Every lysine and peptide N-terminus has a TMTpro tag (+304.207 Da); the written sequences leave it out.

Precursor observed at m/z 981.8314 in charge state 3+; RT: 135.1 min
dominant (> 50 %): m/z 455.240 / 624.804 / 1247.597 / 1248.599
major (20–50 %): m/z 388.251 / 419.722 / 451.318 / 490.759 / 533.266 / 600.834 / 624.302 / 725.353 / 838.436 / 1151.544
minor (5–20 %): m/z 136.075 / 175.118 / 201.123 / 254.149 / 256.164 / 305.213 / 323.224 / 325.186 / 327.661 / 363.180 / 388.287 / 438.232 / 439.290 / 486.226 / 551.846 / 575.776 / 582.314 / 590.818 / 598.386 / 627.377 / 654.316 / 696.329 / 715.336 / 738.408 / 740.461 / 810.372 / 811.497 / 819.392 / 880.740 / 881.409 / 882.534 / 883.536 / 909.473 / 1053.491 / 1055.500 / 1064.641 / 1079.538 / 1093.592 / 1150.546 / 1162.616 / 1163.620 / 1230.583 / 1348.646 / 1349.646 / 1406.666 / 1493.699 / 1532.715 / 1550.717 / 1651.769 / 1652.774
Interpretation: T[+79.9663]PAALAALSLTGSGTPPTAANYPSSSR (prob. 0.99)
Mods: phosphorylation on T1
Theoretical neutral mass: 2942.4711 Da
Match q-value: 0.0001
Observed mass: 2942.472 Da
Assigned peaks: 1248.599 (y12+i); 1247.597 (y12); 624.804 (y12²⁺+i); 725.353 (b4); 533.266 (y5); 624.302 (y12²⁺); 838.436 (b5); 1151.544 (y11+i); 486.226 (b1); 909.473 (b6); 1150.546 (y11); 696.329 (y6); 881.409 (y8); 654.316 (b3); 1163.620 (b9-H2O+i); 1093.592 (b8); 1162.616 (b9-H2O); 175.118 (y1); 740.461 (b5-H3PO4); 811.497 (b6-H3PO4); 810.372 (y7); 136.075 (imm Y); 627.377 (b4-H3PO4); 305.213 (cleaved tag); 256.164 (int(AAL)); 1053.491 (y10); 438.232 (int(PPTAA)); 1348.646 (y13); 882.534 (b7-H3PO4); 575.776 (y11²⁺)

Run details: Recorded for this sample: fraction: 1. The digest was prepared with trypsin. For these spectra the fragmentation method was HCD.